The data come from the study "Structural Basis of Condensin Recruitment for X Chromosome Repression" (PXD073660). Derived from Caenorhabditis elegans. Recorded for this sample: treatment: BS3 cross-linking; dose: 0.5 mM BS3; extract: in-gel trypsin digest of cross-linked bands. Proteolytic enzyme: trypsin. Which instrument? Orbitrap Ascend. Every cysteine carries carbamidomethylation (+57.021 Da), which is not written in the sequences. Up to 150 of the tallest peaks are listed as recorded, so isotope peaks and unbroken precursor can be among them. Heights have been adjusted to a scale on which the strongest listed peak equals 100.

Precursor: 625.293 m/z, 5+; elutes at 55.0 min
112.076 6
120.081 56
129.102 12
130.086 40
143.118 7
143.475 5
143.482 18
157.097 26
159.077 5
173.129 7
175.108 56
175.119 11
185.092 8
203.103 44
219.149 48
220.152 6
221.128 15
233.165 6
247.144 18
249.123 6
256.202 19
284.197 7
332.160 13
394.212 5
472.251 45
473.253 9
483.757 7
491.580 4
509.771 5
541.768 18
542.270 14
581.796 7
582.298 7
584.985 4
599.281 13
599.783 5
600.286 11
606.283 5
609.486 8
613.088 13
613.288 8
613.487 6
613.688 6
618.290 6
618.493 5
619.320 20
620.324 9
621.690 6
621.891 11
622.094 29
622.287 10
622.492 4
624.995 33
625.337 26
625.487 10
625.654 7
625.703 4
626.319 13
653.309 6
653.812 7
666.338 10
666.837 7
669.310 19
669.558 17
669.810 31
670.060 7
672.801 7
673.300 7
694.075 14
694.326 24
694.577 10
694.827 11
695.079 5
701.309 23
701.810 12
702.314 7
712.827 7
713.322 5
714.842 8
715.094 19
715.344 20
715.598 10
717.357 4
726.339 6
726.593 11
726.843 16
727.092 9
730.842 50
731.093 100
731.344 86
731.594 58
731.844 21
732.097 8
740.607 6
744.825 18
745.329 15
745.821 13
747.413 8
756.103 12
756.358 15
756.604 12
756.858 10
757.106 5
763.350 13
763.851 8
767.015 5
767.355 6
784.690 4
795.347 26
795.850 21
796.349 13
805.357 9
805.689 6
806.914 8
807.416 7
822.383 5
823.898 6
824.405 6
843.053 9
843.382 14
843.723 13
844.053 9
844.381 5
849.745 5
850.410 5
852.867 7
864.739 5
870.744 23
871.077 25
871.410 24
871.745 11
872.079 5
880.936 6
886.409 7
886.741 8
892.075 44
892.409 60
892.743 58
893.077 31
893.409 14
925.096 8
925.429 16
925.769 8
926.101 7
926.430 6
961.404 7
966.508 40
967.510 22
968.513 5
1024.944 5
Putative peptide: TTFVFLDHLKDTDTSGM[Oxidation]DSTM[Oxidation]KFPAER
Posterior probability: 0.99
Other candidates: none
Modifications: oxidation on M17 and oxidation on M21 | Formula: C135H208N34O47S2 | Source protein: Chromosome condensation protein dpy-27 (dpy-27, P48996) | Taxon: Caenorhabditis elegans
Peaks accounted for:
y1 +R 175.119
y4 +PAE 472.251
y5 +F 619.320
y6 +K 747.413
y9 2+ +STM[Oxidation] 541.768
y10 2+ +D 599.281
y11 2+ +M[Oxidation] 672.801
y12 2+ +G 701.309
y13 2+ +S 744.825
y14 2+ +T 795.347
y15 2+ +D 852.867
y18 2+ +KDT 1024.944
y20 3+ +HL 767.015
y21 3+ +D 805.357
y22 3+ +L 843.053
y23 3+ +F 892.075
y24 3+ +V 925.096
b2 +TT 203.103
y9-CH4SO 2+ 509.771
y12-CH4SO 2+ 669.310
y13-CH4SO 2+ 712.827
y14-CH4SO 2+ 763.350
b2-H2O 185.092
b3-H2O 332.160
a2 175.108
parent-H2O 5+ 621.690
parent-NH3 5+ 621.891
internal-FVF 394.212
imm F 120.081
y4 isotope 473.253
y9 2+ isotope 542.270
y10 2+ isotope 599.783
y5 isotope 620.324
parent-NH3 5+ isotope 622.094
y12-CH4SO 2+ isotope 669.810
y11 2+ isotope 673.300
y12 2+ isotope 701.810
y12 2+ 2nd isotope 702.314
y13-CH4SO 2+ isotope 713.322
y13 2+ isotope 745.329
y14-CH4SO 2+ isotope 763.851
y20 3+ isotope 767.355
y14 2+ isotope 795.850
y14 2+ 2nd isotope 796.349
y21 3+ isotope 805.689
y22 3+ isotope 843.382
y22 3+ 2nd isotope 843.723
y22 3+ 3rd isotope 844.053
y23 3+ isotope 892.409
y23 3+ 2nd isotope 892.743
y23 3+ 3rd isotope 893.077
y24 3+ isotope 925.429
y24 3+ 2nd isotope 925.769
y24 3+ 3rd isotope 926.101